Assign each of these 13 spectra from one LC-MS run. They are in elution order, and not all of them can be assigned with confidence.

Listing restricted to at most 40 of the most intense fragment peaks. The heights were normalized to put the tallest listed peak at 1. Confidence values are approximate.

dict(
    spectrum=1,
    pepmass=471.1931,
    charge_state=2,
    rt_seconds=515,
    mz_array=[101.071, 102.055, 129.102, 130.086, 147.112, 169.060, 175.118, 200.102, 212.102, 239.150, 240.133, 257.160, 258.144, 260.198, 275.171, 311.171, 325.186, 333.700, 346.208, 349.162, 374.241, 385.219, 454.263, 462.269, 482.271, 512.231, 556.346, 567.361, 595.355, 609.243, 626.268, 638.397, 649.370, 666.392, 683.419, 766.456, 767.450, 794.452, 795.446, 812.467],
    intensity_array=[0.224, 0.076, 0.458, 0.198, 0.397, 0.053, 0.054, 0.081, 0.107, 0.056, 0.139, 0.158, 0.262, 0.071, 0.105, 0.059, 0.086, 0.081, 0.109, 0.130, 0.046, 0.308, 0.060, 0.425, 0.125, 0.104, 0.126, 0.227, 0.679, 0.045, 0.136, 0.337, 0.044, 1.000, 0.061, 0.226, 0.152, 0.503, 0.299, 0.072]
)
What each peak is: y_4 (626.27); y_2 (349.16); y_3 (512.23); a_1 (102.06); y_1 (175.12); b_2-H2O (169.06); y_4-NH3 (609.24)
Ranking:
1. EGENYC[Propionamide]R, probability 40%
2. something else, probability 60%

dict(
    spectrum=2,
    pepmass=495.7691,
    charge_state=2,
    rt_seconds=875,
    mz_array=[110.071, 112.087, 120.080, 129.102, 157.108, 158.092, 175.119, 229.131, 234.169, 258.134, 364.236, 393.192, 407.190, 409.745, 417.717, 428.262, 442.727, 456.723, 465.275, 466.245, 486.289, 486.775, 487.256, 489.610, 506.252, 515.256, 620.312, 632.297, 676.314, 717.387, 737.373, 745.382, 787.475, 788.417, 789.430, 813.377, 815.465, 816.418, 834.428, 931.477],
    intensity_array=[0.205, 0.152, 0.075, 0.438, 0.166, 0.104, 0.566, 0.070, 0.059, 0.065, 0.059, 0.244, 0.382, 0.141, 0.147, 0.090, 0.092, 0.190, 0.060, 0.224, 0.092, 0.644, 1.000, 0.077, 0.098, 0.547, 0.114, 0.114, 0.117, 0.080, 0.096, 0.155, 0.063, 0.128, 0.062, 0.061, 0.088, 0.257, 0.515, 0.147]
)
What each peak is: prec-NH3++ (487.26); y_1 (175.12); y_7 (834.43); b_7 (816.42); y_1-H2O (157.11); b_6 (745.38); immonium R-NH3 (112.09); y_7++ (417.72); a_7 (788.42); b_5 (632.30); y_1-NH3 (158.09); y_6 (737.37); a_6 (717.39); immonium F (120.08); y_2-NH3 (229.13)
Ranking:
1. RPGC[Propionamide]FLAR, probability 70%
2. something else, probability 30%

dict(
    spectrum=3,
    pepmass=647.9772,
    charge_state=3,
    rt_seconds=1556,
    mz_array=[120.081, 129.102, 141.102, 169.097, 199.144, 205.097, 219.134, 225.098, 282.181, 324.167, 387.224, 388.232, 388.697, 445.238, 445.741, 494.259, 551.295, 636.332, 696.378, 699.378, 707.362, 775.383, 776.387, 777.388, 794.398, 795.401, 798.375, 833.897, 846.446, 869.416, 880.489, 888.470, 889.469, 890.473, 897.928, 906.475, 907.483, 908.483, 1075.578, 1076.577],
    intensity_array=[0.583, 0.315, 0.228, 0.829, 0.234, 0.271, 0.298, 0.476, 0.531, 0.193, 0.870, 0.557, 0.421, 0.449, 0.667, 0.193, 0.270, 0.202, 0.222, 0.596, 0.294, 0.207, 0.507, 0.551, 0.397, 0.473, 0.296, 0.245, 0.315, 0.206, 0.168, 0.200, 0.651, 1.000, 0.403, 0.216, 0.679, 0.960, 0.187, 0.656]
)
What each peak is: immonium F (120.08); y_6-H2O++ (388.70); y_17++ (897.93); y_1-H2O (129.10); y_14++ (798.38); b_2 (205.10); y_15++ (833.90); y_16++ (869.42)
Ranking:
1. FGAASGGIREDSIC[Propionamide]SSWK, probability 35%
2. something else, probability 65%

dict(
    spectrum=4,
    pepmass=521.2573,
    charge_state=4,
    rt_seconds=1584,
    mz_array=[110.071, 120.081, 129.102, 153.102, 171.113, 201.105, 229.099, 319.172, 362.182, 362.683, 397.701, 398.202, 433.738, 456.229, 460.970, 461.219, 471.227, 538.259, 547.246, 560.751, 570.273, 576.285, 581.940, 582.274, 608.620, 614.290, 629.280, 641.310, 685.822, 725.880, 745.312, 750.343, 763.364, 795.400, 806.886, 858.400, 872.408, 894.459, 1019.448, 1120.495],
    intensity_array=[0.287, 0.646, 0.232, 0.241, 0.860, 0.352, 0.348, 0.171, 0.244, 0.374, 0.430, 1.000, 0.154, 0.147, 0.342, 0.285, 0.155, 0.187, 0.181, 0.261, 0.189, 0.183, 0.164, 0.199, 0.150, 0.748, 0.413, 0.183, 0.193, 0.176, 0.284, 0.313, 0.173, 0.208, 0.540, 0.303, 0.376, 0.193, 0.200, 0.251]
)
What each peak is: b_2 (171.11); y_16+++ (614.29); immonium F (120.08); y_14++ (806.89); y_11++ (629.28); y_15++ (872.41); int(PM-CO) (201.11); int(PM) (229.10); y_16++++ (460.97); y_13++ (750.34); immonium H (110.07); y_16++++ M+1 (461.22); y_10++ (560.75); y_10 (1120.50); b_2-H2O (153.10); y_9 (1019.45); y_15+++ M+1 (582.27); y_12++ (685.82); y_5 (570.27); y_14+++ (538.26); y_6 (641.31); y_3 (319.17); y_15+++ (581.94); int(PMIE) (471.23); y_4 (456.23)
Ranking:
1. LGAPMIELHTGC[Propionamide]FANHSGR, probability 70%
2. something else, probability 30%

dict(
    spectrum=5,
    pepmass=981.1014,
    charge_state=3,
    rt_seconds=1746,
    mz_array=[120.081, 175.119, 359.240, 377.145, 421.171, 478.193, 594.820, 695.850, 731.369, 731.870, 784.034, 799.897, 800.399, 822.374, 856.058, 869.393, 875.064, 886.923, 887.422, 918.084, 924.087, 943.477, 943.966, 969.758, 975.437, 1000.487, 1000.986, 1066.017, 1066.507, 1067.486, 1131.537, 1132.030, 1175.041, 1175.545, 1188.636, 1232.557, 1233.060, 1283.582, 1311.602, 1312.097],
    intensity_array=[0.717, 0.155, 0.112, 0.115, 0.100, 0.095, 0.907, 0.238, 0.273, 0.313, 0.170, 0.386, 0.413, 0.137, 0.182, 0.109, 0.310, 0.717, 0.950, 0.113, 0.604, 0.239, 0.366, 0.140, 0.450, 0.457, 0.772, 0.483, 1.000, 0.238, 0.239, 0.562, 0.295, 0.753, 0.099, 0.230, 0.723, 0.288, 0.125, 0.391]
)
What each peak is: y_16++ M+1 (887.42); y_11++ (594.82); y_18++ M+1 (1000.99); y_21++ M+1 (1175.55); immonium F (120.08); y_16++ (886.92); y_20++ M+1 (1132.03); y_18++ (1000.49); prec-NH3+++ (975.44); y_15++ M+1 (800.40); y_15++ (799.90); y_14++ M+1 (731.87); y_21++ (1175.04); y_14++ (731.37); y_20++ (1131.54); y_13++ (695.85); y_22++ (1232.56); y_1 (175.12); y_24++ (1311.60); b_4 (377.15); y_3 (359.24); int(DFGT) (421.17); y_11 (1188.64); b_5 (478.19)
Ranking:
1. GDFGTDSMMNIC[Propionamide]HASDSRESAAVELAR, probability 90%

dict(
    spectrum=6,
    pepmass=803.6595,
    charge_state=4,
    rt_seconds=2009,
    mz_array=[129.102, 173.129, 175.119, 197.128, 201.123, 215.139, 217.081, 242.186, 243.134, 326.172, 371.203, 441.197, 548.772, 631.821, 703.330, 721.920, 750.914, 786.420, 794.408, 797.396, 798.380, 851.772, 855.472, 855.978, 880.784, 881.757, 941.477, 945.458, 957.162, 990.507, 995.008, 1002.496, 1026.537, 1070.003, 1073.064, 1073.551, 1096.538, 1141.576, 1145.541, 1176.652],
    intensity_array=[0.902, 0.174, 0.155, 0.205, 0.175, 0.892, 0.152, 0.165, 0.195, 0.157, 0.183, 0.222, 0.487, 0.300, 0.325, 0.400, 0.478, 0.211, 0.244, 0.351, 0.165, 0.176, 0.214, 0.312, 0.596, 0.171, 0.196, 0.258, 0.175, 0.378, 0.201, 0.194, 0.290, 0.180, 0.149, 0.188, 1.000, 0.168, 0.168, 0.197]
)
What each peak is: no ion series assigned
Ranking: no peptide assigned

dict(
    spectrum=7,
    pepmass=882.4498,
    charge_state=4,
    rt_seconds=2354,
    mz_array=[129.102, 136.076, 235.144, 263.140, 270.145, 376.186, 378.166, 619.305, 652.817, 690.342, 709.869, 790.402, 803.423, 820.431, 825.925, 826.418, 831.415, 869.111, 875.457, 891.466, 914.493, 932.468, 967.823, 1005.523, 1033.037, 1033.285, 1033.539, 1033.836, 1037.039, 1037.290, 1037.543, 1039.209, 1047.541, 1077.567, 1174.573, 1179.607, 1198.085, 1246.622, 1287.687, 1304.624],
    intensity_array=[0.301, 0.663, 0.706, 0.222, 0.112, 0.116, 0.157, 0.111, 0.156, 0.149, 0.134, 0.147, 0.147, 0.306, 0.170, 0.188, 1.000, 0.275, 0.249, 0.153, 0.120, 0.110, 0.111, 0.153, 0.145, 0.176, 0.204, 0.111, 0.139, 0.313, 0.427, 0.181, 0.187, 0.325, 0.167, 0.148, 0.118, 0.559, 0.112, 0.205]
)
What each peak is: no ion series assigned
Ranking: not identified

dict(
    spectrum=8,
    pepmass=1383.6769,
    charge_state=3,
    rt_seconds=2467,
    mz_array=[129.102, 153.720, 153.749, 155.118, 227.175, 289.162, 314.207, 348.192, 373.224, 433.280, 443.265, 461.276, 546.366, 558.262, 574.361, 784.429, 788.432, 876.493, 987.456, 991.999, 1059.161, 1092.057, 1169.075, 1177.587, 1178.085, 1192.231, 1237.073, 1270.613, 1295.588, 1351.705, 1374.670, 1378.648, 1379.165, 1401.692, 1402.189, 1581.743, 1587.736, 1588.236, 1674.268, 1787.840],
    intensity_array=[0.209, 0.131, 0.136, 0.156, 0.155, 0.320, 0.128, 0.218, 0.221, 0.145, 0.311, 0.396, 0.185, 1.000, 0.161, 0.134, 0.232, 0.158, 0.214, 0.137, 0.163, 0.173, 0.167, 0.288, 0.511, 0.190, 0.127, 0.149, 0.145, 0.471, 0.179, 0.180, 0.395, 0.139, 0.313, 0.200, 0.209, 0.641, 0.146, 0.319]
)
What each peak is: y_5 (558.26); b_4 (461.28); y_2 (289.16); y_33++ (1787.84); y_26++ (1402.19); b_4-H2O (443.27); int(LSF) (348.19); a_5 (546.37); b_5 (574.36); b_2 (227.18); b_31-NH3++ (1674.27); a_4 (433.28); y_7 (784.43); b_3 (314.21)
Ranking:
1. LLSFLPSNNTEEPPHKLDTPLDLSADEGMSDLIPGDNR isolated at M+1, probability 60%
2. something else, probability 40%

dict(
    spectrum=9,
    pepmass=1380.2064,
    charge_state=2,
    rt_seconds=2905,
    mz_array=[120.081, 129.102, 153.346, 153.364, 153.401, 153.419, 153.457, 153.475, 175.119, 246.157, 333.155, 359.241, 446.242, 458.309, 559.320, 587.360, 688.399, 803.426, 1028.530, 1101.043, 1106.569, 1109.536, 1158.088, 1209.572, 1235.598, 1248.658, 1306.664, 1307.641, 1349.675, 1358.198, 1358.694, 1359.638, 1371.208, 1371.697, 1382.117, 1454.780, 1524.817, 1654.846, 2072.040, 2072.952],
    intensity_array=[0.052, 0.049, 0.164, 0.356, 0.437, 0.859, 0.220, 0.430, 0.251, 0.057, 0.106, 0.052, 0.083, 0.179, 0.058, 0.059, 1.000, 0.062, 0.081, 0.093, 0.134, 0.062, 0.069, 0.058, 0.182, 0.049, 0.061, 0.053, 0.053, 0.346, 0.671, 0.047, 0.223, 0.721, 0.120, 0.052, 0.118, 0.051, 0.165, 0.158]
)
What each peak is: y_6 (688.40); prec-NH3++ (1371.70); y_1 (175.12); prec-H2O++ (1371.21); b_10 (1235.60); y_4 (458.31); b_18 (2072.04); b_9 (1106.57); y_14 (1524.82); b_3 (333.16); y_19++ (1101.04); b_4 (446.24); y_9 (1028.53); y_7 (803.43); b_11 (1306.66); y_5 (587.36); b_5 (559.32); y_2 (246.16); y_3 (359.24); immonium F (120.08)
Ranking:
1. FGQLLPIWEEAPNLTPQDTEVLAR plus a sodium ion in place of a proton (+21.982 Da), site not determined, probability 90%

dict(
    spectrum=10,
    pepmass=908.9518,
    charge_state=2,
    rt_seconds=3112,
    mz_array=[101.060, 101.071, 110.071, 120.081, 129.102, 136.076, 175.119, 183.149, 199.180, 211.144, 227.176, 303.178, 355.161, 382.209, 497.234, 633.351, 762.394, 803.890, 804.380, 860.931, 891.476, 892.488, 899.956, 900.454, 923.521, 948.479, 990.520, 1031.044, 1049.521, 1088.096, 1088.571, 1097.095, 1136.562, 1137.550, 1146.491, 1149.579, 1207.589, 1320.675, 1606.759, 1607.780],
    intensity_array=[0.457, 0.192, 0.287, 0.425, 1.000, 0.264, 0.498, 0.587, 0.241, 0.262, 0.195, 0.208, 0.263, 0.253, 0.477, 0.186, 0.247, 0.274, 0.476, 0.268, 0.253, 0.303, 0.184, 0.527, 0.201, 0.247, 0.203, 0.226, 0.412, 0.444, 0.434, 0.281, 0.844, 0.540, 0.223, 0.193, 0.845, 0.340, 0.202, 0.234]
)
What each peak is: y_11 (1207.59); y_10 (1136.56); a_2 (183.15); y_1 (175.12); b_5 (497.23); y_9 (1049.52); y_12 (1320.68); y_15++ (803.89); b_2 (211.14); b_4 (382.21); y_7 (762.39); y_8 (948.48); y_3 (303.18); y_15 (1606.76); y_6 (633.35); prec-H2O++ (899.96)
Ranking:
1. PLGNDLASTWEAMKAGR, probability 99%

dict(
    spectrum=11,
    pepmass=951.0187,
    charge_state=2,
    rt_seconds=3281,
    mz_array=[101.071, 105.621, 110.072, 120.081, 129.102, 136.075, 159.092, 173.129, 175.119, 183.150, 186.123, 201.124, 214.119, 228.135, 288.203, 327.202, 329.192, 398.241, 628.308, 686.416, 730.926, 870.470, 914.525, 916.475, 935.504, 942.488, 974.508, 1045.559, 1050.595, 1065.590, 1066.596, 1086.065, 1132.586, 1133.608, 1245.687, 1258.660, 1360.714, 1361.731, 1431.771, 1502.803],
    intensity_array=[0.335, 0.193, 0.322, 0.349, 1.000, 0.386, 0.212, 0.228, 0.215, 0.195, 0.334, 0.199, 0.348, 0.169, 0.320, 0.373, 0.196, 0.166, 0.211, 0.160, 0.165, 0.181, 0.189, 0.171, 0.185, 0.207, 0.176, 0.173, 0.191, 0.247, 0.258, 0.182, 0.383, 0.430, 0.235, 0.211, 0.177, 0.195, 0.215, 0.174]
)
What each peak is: y_10 (1132.59); b_3 (327.20); b_2 (214.12); a_2 (186.12); y_2 (288.20); y_11 (1245.69); y_1 (175.12); y_13 (1431.77); y_8 (914.53); y_12 (1360.71); y_14 (1502.80); y_9 (1045.56); b_4 (398.24); y_6 (686.42)
Ranking:
1. NVLAAADISMLDVALDIR isolated at M+1, probability 99%

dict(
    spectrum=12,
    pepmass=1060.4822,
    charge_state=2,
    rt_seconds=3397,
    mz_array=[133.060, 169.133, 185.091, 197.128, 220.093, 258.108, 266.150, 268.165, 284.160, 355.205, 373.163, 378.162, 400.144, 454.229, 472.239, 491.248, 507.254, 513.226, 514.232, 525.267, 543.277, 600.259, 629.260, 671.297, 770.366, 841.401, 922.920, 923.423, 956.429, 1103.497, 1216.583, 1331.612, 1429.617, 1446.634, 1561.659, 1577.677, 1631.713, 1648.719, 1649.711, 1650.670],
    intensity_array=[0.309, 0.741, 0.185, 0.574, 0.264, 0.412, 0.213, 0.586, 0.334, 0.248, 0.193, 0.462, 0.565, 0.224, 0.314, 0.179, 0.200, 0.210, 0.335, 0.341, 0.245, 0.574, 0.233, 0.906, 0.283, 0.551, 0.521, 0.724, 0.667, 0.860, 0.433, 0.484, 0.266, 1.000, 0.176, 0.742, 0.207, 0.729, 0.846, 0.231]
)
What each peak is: no ion series assigned
Ranking: unidentified

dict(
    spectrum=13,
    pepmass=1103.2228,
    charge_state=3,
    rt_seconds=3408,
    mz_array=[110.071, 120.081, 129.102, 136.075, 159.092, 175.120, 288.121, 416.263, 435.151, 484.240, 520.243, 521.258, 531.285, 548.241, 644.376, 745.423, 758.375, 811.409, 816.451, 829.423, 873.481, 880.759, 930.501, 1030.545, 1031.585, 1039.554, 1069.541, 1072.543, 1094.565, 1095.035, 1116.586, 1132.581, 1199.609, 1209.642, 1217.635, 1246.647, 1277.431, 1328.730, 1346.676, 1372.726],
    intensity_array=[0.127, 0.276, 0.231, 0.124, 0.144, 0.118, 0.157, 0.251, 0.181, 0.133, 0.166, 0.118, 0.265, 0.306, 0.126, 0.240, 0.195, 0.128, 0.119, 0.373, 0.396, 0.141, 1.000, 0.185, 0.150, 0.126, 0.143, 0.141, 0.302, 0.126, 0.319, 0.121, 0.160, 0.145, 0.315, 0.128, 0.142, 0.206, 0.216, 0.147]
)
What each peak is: y_10 (930.50); y_9 (873.48); b_8 (829.42); y_11 (1116.59); y_12 (1217.64); b_5 (548.24); immonium F (120.08); y_5 (531.29); y_4 (416.26); y_7 (745.42); y_13 (1346.68); b_7 (758.38); b_4 (435.15); a_5 (520.24); y_12-H2O (1199.61); b_3 (288.12); immonium W (159.09); b_5-CH4SO (484.24); b_8-H2O (811.41); b_10 (1039.55); y_6 (644.38); y_8 (816.45); y_1 (175.12)
Ranking:
1. TADM[Oxidation]LPIAPILDSMGFSALETWGGATIDAGLR isolated at M+1, probability 99%

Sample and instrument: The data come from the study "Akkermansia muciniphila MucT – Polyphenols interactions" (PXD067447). The sample was taken from Akkermansia muciniphila ATCC BAA-835. Experimental condition: strain: MucT (ATCC BAA-835); material: cells; medium: basal medium; treatment: vehicle control; time: 21 h. Protein digestion was performed with trypsin. These are HCD spectra acquired on Orbitrap Exploris 480.